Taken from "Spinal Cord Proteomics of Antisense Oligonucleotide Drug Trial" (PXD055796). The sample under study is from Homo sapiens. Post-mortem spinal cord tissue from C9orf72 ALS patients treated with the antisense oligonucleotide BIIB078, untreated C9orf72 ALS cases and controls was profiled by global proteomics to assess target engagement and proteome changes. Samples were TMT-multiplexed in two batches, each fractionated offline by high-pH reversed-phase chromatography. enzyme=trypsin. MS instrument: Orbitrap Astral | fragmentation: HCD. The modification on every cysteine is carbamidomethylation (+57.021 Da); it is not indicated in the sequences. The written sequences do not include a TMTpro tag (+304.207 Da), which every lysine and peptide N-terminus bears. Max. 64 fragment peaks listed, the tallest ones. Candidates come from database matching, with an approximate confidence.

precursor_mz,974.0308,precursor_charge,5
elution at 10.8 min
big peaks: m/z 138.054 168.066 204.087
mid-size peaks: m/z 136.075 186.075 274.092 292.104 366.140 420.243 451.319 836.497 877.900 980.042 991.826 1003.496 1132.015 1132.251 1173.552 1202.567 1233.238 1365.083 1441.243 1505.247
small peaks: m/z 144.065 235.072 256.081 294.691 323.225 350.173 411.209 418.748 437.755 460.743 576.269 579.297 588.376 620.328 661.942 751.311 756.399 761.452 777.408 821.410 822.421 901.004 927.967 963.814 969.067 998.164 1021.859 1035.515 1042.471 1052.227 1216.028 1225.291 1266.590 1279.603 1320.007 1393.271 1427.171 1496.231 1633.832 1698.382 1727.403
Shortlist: {"DQCIVDDITYNVNDTFHK carrying about 2061 Da of N-glycan of unsettled composition": 0.90}
Observed mass: 4865.118 Da
Peak assignments: 451.319 [y1 +K] | 588.376 [y2 +H] | 294.691 [y2²⁺] | 836.497 [y4 +TF] | 418.748 [y4²⁺] | 420.243 [b1 +D] | 821.410 [b4 +QCI] | 1035.515 [b6 +VD] | 138.054 [HexNAc fragment oxonium] | 144.065 [HexNAc fragment oxonium] | 168.066 [HexNAc-2H2O oxonium] | 186.075 [HexNAc-H2O oxonium] | 204.087 [HexNAc oxonium] | 366.140 [HexHexNAc oxonium] | 1003.496 [Y1³⁺] | 1233.238 [Y5³⁺] | 136.075 [immonium Y]